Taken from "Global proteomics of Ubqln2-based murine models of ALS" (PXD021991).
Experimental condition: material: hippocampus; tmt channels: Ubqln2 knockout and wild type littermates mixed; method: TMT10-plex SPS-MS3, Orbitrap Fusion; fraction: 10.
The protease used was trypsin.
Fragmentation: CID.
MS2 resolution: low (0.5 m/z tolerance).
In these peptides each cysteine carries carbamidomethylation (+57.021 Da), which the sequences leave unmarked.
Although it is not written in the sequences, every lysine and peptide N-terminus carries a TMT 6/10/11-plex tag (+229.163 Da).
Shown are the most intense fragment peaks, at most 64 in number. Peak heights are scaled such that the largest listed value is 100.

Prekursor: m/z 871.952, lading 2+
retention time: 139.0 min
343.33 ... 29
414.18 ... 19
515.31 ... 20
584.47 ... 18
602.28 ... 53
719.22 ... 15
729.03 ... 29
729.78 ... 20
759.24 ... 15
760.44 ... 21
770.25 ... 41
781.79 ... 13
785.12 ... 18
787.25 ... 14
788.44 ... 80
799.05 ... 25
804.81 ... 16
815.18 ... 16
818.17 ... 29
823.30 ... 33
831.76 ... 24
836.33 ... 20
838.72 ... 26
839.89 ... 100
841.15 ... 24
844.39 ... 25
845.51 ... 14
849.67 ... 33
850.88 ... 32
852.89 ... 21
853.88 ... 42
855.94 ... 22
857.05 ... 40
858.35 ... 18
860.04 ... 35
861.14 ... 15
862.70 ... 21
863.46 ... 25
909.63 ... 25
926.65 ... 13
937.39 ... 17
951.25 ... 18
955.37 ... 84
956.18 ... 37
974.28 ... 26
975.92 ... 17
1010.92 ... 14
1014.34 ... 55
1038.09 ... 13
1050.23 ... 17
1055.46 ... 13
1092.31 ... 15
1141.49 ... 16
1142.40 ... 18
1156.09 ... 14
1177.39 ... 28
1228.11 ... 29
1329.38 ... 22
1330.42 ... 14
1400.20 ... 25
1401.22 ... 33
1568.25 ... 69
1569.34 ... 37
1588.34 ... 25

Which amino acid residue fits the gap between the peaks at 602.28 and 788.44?
Difference 186.16, in line with tryptophan (W) (residue mass 186.08).

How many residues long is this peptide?
The peptide has 12 residues.

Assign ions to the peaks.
{"414.18": "b2", "515.31": "b3", "602.28": "b4", "729.03": "y5", "770.25": "b5-H2O", "788.44": "b5", "841.15": "y6-NH3", "858.35": "y6", "862.70": "parent-H2O 2+", "955.37": "y7", "956.18": "y7 13C", "1014.34": "b7", "1141.49": "y8", "1177.39": "b8", "1329.38": "y10", "1330.42": "y10 13C"}

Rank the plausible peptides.
#1 LATSWPEYYIDR (prob. 99%)

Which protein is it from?
Disheveled-associated activator of morphogenesis 2 (Daam2, Q80U19, Mus musculus), residues 94 to 105.

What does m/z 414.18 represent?
What appears at m/z 414.18 is b2, namely the first 2 residues (LA), charge 1+.